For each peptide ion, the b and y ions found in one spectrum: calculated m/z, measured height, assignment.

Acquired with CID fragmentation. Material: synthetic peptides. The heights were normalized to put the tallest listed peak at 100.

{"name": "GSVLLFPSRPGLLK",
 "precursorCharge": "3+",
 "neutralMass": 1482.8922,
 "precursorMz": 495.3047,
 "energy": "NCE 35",
 "peaks": [[145.061,1,"b2"],[147.113,1,"y1"],[187.144,1,"y3^2"],[244.129,7,"b3"],[260.197,1,"y2"],[264.181,1,"y5^2"],[342.232,1,"y6^2"],[357.213,10,"b4"],[385.748,1,"y7^2"],[430.302,1,"y4"],[434.274,10,"y8^2"],[470.297,14,"b5"],[479.279,3,"b9^2"],[507.808,64,"y9^2"],[527.355,1,"y5"],[556.317,1,"b11^2"],[564.350,88,"y10^2"],[617.366,2,"b6"],[620.892,100,"y11^2"],[669.401,1,"b13^2"],[670.427,15,"y12^2"],[683.456,1,"y6"],[713.943,1,"y13^2"],[714.419,1,"b7"],[770.488,1,"y7"],[867.541,1,"y8"],[957.552,1,"b9"],[1111.626,1,"b11"]]}

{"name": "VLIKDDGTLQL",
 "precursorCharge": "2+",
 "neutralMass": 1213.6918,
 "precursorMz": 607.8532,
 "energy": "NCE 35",
 "peaks": [[213.160,15,"b2"],[260.160,14,"y2"],[326.244,7,"b3"],[371.211,1,"b7^2"],[373.245,6,"y3"],[421.735,1,"b8^2"],[445.235,1,"y8^2"],[454.339,2,"b4"],[474.292,2,"y4"],[478.277,9,"b9^2"],[501.777,5,"y9^2"],[531.314,3,"y5"],[542.306,100,"b10^2"],[558.319,3,"y10^2"],[569.366,3,"b5"],[646.341,1,"y6"],[684.393,4,"b6"],[741.414,4,"b7"],[761.368,4,"y7"],[842.462,18,"b8"],[889.463,10,"y8"],[955.546,41,"b9"],[1002.547,22,"y9"],[1083.604,4,"b10"],[1115.631,1,"y10"]]}

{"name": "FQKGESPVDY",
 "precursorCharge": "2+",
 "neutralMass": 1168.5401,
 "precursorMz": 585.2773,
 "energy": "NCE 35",
 "peaks": [[182.081,5,"y1"],[276.134,16,"b2"],[295.650,1,"b5^2"],[297.108,28,"y2"],[339.166,1,"b6^2"],[387.693,3,"b7^2"],[396.177,2,"y3"],[404.229,3,"b3"],[437.227,5,"b8^2"],[461.251,1,"b4"],[493.229,30,"y4"],[494.740,100,"b9^2"],[511.743,2,"y9^2"],[580.261,1,"y5"],[590.293,7,"b5"],[677.325,28,"b6"],[709.304,1,"y6"],[766.325,5,"y7"],[774.378,2,"b7"],[873.446,37,"b8"],[894.420,22,"y8"],[988.473,13,"b9"],[1022.479,1,"y9"]]}

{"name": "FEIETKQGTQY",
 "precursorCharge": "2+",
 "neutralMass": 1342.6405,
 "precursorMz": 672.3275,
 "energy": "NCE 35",
 "peaks": [[277.118,100,"b2"],[310.140,15,"y2"],[390.202,38,"b3"],[411.187,6,"y3"],[413.209,1,"y7^2"],[438.727,1,"b7^2"],[467.237,1,"b8^2"],[468.209,8,"y4"],[477.730,1,"y8^2"],[517.761,11,"b9^2"],[519.245,45,"b4"],[534.272,64,"y9^2"],[581.791,67,"b10^2"],[596.267,40,"y5"],[598.793,4,"y10^2"],[620.293,35,"b5"],[724.362,56,"y6"],[748.388,25,"b6"],[825.410,91,"y7"],[876.446,24,"b7"],[933.468,15,"b8"],[954.453,92,"y8"],[1034.515,41,"b9"],[1067.537,90,"y9"],[1162.574,7,"b10"],[1196.579,1,"y10"]]}